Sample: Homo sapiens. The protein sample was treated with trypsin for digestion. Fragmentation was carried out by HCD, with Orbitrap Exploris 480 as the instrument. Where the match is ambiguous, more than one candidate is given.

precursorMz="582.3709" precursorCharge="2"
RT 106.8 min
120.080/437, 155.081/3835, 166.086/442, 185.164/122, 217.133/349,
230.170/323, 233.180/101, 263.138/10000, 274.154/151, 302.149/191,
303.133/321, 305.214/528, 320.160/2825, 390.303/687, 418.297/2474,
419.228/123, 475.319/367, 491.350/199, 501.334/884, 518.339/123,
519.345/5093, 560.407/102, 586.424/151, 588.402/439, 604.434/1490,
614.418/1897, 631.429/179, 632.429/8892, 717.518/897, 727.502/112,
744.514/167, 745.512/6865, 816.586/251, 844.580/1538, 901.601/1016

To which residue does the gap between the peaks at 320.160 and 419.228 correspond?
gap=99.068; residue=valine (V); residue mass=99.068

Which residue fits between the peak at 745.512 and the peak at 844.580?
The gap comes to 99.068. The residue that fits is valine (V), residue mass 99.068.

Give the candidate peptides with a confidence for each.
[TMTpro]-LTIIVGPF
Confidence in the match: secure

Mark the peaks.
y2 at 263.138, b3 at 632.429, b4 at 745.512, b2 at 519.345, internal-GP at 155.081, y3 at 320.160, b1 at 418.297, b3-H2O at 614.418, b5 at 844.580, a3 at 604.434, b6 at 901.601, a4 at 717.518, b2-H2O at 501.334, a1 at 390.303, whole tag at 305.214, y1 at 166.086, imm. F at 120.080, a5 at 816.586, a2 at 491.350, y3-H2O at 302.149, y4 at 419.228, b4-H2O at 727.502

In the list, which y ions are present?
y1, y2, y3 and y4.